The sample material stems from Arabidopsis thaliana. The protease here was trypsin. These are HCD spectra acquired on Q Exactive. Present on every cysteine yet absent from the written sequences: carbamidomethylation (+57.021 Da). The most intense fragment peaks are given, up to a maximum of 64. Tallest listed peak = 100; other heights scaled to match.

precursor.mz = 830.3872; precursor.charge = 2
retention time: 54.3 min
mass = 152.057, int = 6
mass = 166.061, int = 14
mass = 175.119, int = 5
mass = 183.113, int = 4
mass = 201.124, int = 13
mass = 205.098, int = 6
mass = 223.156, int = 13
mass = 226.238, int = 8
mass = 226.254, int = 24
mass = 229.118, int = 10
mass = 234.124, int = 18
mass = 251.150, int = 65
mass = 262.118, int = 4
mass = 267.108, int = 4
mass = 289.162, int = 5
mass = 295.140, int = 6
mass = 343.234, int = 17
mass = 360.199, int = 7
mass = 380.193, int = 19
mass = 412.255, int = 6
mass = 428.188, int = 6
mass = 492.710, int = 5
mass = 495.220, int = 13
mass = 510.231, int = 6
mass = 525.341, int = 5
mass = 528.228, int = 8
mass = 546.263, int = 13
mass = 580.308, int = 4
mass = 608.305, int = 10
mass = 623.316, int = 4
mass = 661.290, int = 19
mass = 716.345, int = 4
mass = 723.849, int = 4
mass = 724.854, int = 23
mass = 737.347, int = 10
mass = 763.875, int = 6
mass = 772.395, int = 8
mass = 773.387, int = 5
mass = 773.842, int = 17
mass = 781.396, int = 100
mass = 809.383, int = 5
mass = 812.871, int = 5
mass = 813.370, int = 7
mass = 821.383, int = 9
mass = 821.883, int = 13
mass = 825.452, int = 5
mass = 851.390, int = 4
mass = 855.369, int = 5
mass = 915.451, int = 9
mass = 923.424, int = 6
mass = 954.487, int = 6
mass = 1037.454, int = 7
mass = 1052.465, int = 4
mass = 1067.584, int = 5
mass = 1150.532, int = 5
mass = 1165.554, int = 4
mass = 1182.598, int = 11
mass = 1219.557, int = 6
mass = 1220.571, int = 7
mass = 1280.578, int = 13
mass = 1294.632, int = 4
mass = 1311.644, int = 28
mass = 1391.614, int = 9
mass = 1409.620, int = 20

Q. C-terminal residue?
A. Lysine [K].

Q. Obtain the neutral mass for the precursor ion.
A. 1658.760 Da [(m/z − 1.00728) × 2].

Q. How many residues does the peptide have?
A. It has 14 residues.

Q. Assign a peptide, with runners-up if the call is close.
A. LHEDLENGEIS(+79.97)PVK
Match confidence: 0.99

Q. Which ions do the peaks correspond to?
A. 201.124 -> internal DL-28 | 223.156 -> a2 | 229.118 -> internal DL | 251.150 -> b2 | 267.108 -> internal HE | 343.234 -> y3 | 380.193 -> b3 | 412.255 -> y4-98 | 495.220 -> b4 | 510.231 -> y4 | 525.341 -> y5-98 | 580.308 -> a5 | 608.305 -> b5 | 623.316 -> y5 | 724.854 -> y13-98(2+) | 737.347 -> b6 | 773.842 -> y13(2+) | 781.396 -> p-98(2+) | 809.383 -> y7 | 821.383 -> p-18(2+) | 821.883 -> p-18(2+)+i | 825.452 -> y8-98 | 851.390 -> b7 | 923.424 -> y8 | 954.487 -> y9-98 | 1037.454 -> b9 | 1052.465 -> y9 | 1150.532 -> b10 | 1165.554 -> y10 | 1182.598 -> y11-98 | 1219.557 -> b11-98 | 1280.578 -> y11 | 1311.644 -> y12-98 | 1391.614 -> y12-18 | 1409.620 -> y12

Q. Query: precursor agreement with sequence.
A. With a calculated m/z of 830.3849, the error comes to +2.7 ppm.